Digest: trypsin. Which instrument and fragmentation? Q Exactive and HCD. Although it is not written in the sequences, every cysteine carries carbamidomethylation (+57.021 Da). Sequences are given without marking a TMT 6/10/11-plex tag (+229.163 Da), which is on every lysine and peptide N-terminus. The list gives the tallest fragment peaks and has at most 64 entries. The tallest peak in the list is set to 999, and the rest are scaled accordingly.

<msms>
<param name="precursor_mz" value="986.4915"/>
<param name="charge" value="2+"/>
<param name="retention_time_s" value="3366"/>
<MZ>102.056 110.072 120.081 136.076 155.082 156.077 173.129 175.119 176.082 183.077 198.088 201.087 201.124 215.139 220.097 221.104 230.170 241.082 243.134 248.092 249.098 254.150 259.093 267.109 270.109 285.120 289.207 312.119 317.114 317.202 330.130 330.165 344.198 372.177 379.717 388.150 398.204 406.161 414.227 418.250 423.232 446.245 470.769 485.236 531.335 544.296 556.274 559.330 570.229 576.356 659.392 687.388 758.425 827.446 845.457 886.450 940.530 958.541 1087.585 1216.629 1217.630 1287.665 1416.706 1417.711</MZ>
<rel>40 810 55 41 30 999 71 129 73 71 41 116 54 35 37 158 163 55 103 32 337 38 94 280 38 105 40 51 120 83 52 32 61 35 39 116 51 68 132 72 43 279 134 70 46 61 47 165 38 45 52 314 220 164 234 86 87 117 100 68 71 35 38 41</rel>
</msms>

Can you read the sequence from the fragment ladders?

Neutral precursor mass: 1970.968 Da, from m/z 986.4915 at charge 2+.

We read the y series from the C-terminus, starting from water plus a proton (19.018):
y1 156.077: +137.059 = H
y2 285.120: +129.043 = E
y3 398.204: +113.084 = L/I
y4 485.236: +87.032 = S
y5 556.274: +71.038 = A
Step from the last y ion to MH+: 1415.70 = residues not identified by this step

The b series is read from the N-terminus and starts from a proton (1.007):
b1 317.202: +316.195 = S with the terminal +229.16
b2 446.245: +129.043 = E
b3 559.330: +113.085 = L/I
b4 687.388: +128.058 = Q
b5 758.425: +71.037 = A
b6 845.457: +87.032 = S
b7 958.541: +113.084 = L/I
b8 1087.585: +129.044 = E
b9 1216.629: +129.044 = E
b10 1287.665: +71.036 = A
b11 1416.706: +129.041 = E

Calculated mass 1970.964 Da; matched peptide SELQASLEEAEASLEH. Caveat: nothing in these steps tells L from I.

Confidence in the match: very strong
Peak labels: 156.077 (y1), 110.072 (Imm-H), 687.388 (b4), 267.109 (y2-18), 446.245 (b2), 845.457 (b6), 758.425 (b5), 559.330 (b3), 827.446 (b6-18), 230.170 (cleaved tag), 958.541 (b7), 201.087 (EA internal), 285.120 (y2), 243.134 (EL internal), 1087.585 (b8), 259.093 (EE internal), 940.530 (b7-18), 317.202 (b1), 418.250 (a2), 183.077 (EA-18 internal), 1217.630 (b9 13C), 173.129 (SL-28 internal), 485.236 (y4), 1216.629 (b9), 241.082 (EE-18 internal), 201.124 (SL internal), 659.392 (a4), 330.130 (EEA internal), 398.204 (y3), 312.119 (EEA-18 internal), 556.274 (y5), 531.335 (a3), 1417.711 (b11 13C), 289.207 (a1), 102.056 (Imm-E), 1416.706 (b11), 215.139 (EL-28 internal), 1287.665 (b10), 372.177 (LEE internal), 330.165 (SLE internal)